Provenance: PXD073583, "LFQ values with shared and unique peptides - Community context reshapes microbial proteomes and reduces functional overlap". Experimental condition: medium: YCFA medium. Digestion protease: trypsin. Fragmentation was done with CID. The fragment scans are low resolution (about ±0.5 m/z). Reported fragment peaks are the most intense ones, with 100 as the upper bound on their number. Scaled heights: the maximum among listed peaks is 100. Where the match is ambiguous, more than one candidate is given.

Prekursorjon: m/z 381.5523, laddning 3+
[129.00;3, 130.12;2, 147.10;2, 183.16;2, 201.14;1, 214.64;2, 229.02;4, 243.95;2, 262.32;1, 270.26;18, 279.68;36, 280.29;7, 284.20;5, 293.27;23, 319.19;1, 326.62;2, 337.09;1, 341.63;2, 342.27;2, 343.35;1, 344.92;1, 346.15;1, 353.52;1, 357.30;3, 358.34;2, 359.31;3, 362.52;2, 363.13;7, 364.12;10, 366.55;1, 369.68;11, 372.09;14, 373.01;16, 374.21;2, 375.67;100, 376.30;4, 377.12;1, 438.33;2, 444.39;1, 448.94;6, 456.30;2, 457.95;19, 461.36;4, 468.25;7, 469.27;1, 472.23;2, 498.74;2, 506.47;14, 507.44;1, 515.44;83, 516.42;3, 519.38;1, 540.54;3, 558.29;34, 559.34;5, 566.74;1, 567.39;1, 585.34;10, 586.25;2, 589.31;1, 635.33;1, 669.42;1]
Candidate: LDKVEPSQVK - 99%
Mods: none; Formula: C50H87N13O17; Calculated mass: 1141.6343 Da; Source protein: ATP synthase subunit alpha (atpA, A0A1M6DXS7); Location: 536-545; Organism: Butyrivibrio fibrisolvens
Peak assignments:
mz,ion
147.10,y_1
279.68,y_5^2
293.27,b_5^2
341.63,b_6^2
375.67,prec-H2O^3
457.95,y_8^2
461.36,y_4
506.47,y_9-H2O^2
515.44,y_9^2
558.29,y_5
559.34,y_5 isotope
585.34,b_5
586.25,b_5 isotope